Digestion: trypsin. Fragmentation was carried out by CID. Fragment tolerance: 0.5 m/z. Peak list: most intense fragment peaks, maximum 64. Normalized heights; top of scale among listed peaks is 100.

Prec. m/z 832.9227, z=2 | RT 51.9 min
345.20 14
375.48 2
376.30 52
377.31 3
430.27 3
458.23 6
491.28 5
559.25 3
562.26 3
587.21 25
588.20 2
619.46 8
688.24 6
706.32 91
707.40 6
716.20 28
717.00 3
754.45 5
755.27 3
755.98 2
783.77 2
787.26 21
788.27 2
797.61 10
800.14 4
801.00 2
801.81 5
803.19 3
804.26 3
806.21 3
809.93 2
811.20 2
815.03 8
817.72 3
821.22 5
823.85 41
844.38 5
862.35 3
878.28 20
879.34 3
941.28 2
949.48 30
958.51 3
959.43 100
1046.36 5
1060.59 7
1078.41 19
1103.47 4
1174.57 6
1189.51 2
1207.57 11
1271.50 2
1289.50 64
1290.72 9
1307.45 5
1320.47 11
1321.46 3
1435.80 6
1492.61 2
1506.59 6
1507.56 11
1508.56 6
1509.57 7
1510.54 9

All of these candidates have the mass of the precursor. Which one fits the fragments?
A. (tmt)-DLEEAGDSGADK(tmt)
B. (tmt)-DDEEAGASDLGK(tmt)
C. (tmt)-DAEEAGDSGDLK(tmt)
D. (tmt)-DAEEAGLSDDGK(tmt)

(tmt)-DLEEAGDSGADK(tmt) (A).

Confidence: confident, 99%
Annotated peaks: 959.43 (b7), 706.32 (y5), 1289.50 (b11), 376.30 (y1), 823.85 (parent-18^2+), 949.48 (y8), 716.20 (b4), 587.21 (b3), 787.26 (b5), 878.28 (y7), 1078.41 (y9), 345.20 (b1), 1320.47 (y11), 1207.57 (y10), 619.46 (y4), 1060.59 (y9-18), 707.40 (y5 isotope), 458.23 (b2), 1174.57 (b10), 844.38 (b6), 1046.36 (b8), 821.22 (y6), 491.28 (y2), 1103.47 (b9), 1321.46 (y11 isotope), 562.26 (y3), 559.25 (a3), 717.00 (b4 isotope), 430.27 (a2), 377.31 (y1 isotope), 879.34 (y7 isotope), 1271.50 (b11-18), 588.20 (b3 isotope), 788.27 (b5 isotope), 1189.51 (y10-18), 941.28 (b7-18)